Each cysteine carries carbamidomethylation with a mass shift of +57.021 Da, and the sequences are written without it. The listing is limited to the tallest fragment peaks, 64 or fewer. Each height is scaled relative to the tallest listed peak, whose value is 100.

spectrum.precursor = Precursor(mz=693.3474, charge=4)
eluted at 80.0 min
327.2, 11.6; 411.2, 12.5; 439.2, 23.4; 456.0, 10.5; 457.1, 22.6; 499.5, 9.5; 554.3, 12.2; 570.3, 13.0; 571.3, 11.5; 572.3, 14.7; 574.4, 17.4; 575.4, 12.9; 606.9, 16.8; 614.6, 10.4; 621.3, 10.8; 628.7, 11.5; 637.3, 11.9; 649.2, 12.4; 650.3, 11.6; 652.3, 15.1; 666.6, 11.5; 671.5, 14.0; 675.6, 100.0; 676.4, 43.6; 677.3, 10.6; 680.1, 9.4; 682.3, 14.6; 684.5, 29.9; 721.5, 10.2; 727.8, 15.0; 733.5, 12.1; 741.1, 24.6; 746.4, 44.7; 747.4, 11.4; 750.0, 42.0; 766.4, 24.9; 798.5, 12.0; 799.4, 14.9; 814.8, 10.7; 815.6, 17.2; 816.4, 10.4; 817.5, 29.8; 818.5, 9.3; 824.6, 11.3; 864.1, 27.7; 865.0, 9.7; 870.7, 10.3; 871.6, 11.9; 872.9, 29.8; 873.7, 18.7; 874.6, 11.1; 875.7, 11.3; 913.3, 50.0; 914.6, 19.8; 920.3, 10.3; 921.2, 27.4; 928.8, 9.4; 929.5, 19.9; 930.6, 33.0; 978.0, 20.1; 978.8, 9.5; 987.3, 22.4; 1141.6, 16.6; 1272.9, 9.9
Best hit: EEVVDPEDIDMLQDLVLAATNEALK (99%)
Calculated mass: 2769.3630 Da | Intensity explained: 53% | Bond coverage: 12 of 24 | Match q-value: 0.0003 | Source protein: Nucleoid-associated protein YaaK (yaaK, P24281) | Observed mass: 2769.360 Da
Annotation:
| m/z | ion |
|---|---|
| 574.4 | y5 |
| 675.6 | y6 +T |
| 746.4 | y7 +A |
| 817.5 | y8 +A |
| 930.6 | y9 +L |
| 750.0 | y14^2 |
| 815.6 | y15^2 +M |
| 872.9 | y16^2 +D |
| 929.5 | y17^2 +I |
| 987.3 | y18^2 +D |
| 572.3 | b5 |
| 798.5 | b7 +PE |
| 913.3 | b8 +D |
| 1141.6 | b10 +ID |
| 871.6 | b15^2 |
| 439.2 | b4-H2O |
| 684.5 | b12-H2O^2 or y13-H2O^2 |
| 921.2 | b16^2 or y17-NH3^2 |
| 978.0 | b17^2 or y18-H2O^2 |
| 676.4 | y6 isotope |
| 747.4 | y7 isotope |
| 818.5 | y8 isotope |

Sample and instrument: The analysed material came from Bacillus subtilis subsp. subtilis str. 168. Recorded for this sample: strain: 168 trp+; material: cells (intracellular proteins); extract: Lys-C digest; method: LTQ Orbitrap Elite, CID. Fragmentation by CID. Low-resolution MS/MS; allow 0.5 m/z on fragment masses.